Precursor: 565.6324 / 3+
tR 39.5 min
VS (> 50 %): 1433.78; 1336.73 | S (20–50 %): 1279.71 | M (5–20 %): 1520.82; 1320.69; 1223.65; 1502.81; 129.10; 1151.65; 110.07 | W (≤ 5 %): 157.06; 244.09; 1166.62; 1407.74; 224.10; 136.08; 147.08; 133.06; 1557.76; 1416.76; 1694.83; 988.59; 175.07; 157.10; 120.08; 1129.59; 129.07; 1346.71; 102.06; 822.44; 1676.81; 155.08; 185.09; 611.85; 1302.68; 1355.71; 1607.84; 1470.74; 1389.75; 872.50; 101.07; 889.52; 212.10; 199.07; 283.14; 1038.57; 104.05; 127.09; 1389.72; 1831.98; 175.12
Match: SSSPGGAYVTRSSAVRL, probability 0.99
Mods: none
Formula: C71H119N23O25
Mass error: +0.4 ppm
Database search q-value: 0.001
Measured neutral mass: 1693.875 Da
Peak identities:
mz,ion
889.52,y8
988.59,y9 +V
1151.65,y10 +Y
611.85,y11²⁺ +A
1279.71,y12 +G
1336.73,y13 +G
1433.78,y14 +P
1520.82,y15 +S
1607.84,y16 +S
175.07,b2 +SS
872.50,y8-NH3
1416.76,y14-NH3
1502.81,y15-H2O
157.06,b2-H2O
244.09,b3-H2O
147.08,a2
101.07,internal-GA-CO
127.09,internal-PG-CO
129.07,internal-GA
155.08,internal-PG
157.10,internal-SP-CO
185.09,internal-SP
212.10,internal-PGG
283.14,internal-PGGA
136.08,immonium Y

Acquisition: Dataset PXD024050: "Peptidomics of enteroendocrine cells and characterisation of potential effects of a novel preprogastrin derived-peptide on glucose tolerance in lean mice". Species: Mus musculus. Keep in mind that nobody digested this sample with a protease before measuring it. MS instrument: Q Exactive.